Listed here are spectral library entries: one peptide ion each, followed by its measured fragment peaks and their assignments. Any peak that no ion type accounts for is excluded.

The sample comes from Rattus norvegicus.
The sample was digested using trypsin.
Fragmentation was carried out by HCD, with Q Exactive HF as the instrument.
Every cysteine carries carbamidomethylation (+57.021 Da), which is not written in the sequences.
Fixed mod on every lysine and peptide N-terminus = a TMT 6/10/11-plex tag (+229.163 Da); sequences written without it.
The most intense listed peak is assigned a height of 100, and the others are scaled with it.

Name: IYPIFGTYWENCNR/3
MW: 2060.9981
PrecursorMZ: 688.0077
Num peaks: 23
102.056 9 immonium E
120.081 100 immonium F
136.076 73 immonium Y
159.092 36 immonium W
175.119 17 y1
205.097 7 int FG
230.171 45 whole tag
315.260 16 a1
343.255 42 b1
449.191 7 y3
506.318 85 b2
546.208 6 y4-NH3
563.235 34 y4
603.375 10 b3
692.279 45 y5
716.456 77 b4
863.526 14 b5
878.359 61 y6
920.545 14 b6
1003.583 16 b7-H2O
1021.593 13 b7
1041.424 17 y7
1199.489 11 y9
Match confidence: 99%

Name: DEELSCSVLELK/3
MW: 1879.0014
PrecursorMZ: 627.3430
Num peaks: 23
102.056 5 immonium E
133.043 15 immonium C(cam)
215.139 10 int EL-CO
230.170 15 whole tag
243.134 13 int EL
376.276 100 y1
474.239 5 b2
489.360 96 y2
600.391 11 y3-H2O
603.283 43 b3
618.404 81 y3
716.368 55 b4
731.489 74 y4
785.386 17 b5-H2O
803.401 21 b5
830.551 9 y5
935.434 4 a6
945.427 4 b6-H2O
963.435 9 b6
1022.464 5 a7
1032.447 48 b7-H2O
1050.466 32 b7
1131.516 7 b8-H2O
Match confidence: 99%

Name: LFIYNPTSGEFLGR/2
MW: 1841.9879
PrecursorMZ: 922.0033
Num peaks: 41
112.087 6 immonium R-NH3
120.081 11 immonium F
136.076 4 immonium Y
157.109 4 y1-H2O
158.093 4 y1-NH3
175.119 25 y1
215.114 5 y2-NH3
230.171 78 whole tag
232.142 8 y2
233.166 4 int FI-CO
261.160 4 int FI
315.260 38 a1
328.199 5 y3-NH3
343.255 98 b1
345.226 6 y3
462.329 12 a2
472.205 6 int PTSGE
475.268 4 y4-NH3
490.324 100 b2
492.291 27 y4
575.416 14 a3
603.409 68 b3
678.360 7 y6
738.477 6 a4
765.392 7 y7
766.476 39 b4
852.518 8 a5
866.441 4 y8
880.514 60 b5
913.004 10 parent-H2O^2+
913.496 31 parent-NH3^2+
945.483 4 y9-H2O
946.477 5 y9-NH3
963.491 61 y9
1060.515 6 y10-NH3
1077.536 33 y10
1165.648 5 b8
1240.597 54 y11
1351.715 12 b10
1353.689 31 y12
1500.759 45 y13
Match confidence: 99%